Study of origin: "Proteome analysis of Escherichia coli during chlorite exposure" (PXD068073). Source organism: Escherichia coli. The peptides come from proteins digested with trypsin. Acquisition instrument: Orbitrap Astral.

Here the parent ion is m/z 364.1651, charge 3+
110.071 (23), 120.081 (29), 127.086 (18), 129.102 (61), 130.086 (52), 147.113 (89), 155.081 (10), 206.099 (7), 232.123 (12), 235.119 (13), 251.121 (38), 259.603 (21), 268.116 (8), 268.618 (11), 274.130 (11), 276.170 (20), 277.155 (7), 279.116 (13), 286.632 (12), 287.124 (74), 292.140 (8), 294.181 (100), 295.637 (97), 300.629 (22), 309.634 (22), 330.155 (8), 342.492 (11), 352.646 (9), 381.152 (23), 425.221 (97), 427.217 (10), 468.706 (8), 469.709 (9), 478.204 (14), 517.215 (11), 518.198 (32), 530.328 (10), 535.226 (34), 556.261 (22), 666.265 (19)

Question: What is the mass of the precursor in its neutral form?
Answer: The calculation (m/z − 1.00728) × 3 returns 1089.473 Da.

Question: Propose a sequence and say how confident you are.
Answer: GPHQDMMFK (99%)

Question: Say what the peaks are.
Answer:
294.181,y2
425.221,y3
147.113,y1
129.102,y1-H2O
130.086,y1-NH3
251.121,internal MF-CO
535.226,b5
518.198,b5-NH3
120.081,immonium F
110.071,immonium H
381.152,internal HQD
556.261,y4
259.603,b5-NH3^2
276.170,y2-H2O
666.265,b6
127.086,a2
478.204,internal PHQD
279.116,internal MF
235.119,internal PH
274.130,b3-H2O
517.215,b5-H2O
155.081,b2
292.140,b3
468.706,y7^2
268.116,b5^2
277.155,y2-NH3

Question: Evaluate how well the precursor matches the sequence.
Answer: m/z calculated: 364.1651. Resulting error: -0.1 ppm.

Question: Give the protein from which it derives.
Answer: Periplasmic chaperone Spy (spy, Q8XDZ4), residues 45 to 53.

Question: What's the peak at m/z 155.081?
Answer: m/z: 155.081 | Ion: b2 | Description: the first 2 residues (GP), charge 1+

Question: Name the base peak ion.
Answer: The ion y2 accounts for m/z 294.181: the last 2 residues (FK), charge 1+.